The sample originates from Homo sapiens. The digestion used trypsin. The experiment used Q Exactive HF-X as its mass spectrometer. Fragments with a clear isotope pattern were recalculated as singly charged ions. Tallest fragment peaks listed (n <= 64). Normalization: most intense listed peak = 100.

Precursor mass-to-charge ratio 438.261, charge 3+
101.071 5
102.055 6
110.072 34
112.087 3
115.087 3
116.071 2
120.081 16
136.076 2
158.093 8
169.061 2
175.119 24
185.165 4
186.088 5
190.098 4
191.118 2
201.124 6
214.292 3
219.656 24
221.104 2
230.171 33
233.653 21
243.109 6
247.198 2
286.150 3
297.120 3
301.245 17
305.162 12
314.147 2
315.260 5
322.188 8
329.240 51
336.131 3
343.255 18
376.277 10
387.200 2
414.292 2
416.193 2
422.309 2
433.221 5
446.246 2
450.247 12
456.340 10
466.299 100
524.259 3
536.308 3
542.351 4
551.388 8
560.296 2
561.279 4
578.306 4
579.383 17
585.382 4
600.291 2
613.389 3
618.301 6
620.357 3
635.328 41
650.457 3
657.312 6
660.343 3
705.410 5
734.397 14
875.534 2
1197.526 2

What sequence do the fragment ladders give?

With m/z 438.261 and charge 3+, the precursor has a neutral mass of 1311.761 Da.

Take water plus a proton (19.018) as the start and read the y series from the C-terminus:
y1 175.119: +156.101 = R
y2 322.188: +147.069 = F
y? 450.247: +128.059 = possibly Q, or A + G (order not shown)
y? 578.306: +128.059 = Q
y? 635.328: +57.022 = G
y? 734.397: +99.069 = V
Gap between the last y ion and the whole peptide (MH+): 578.37 = a gap (residues unknown)

b ions read from the N-terminal end; the starting point is a proton (1.007):
b1 329.240: +328.233 = V with the terminal +229.16
b2 466.299: +137.059 = H
b3 579.383: +113.084 = L/I

Partial sequence: [+229.1629]-VHLVGQ[gap 128.059]FR. Read L as L or I.

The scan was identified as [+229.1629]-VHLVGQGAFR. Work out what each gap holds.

The gap of 128.059 is GA, calculated 128.059.
Peptide mass: 1311.761 Da (calculated).

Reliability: 0.99
Labelled peaks:
101.071 → imm. Q
110.072 → imm. H
112.087 → imm. R-17
120.081 → imm. F
158.093 → y1-17
175.119 → y1
186.088 → int(GQ)
230.171 → intact tag
233.653 → b2^2
243.109 → int(GQG)
301.245 → a1
305.162 → y2-17
314.147 → int(GQGA)
322.188 → y2
329.240 → b1
433.221 → y4-17
450.247 → y4
466.299 → b2
551.388 → a3
561.279 → y5-17
578.306 → y5
579.383 → b3
618.301 → y6-17
635.328 → y6
734.397 → y7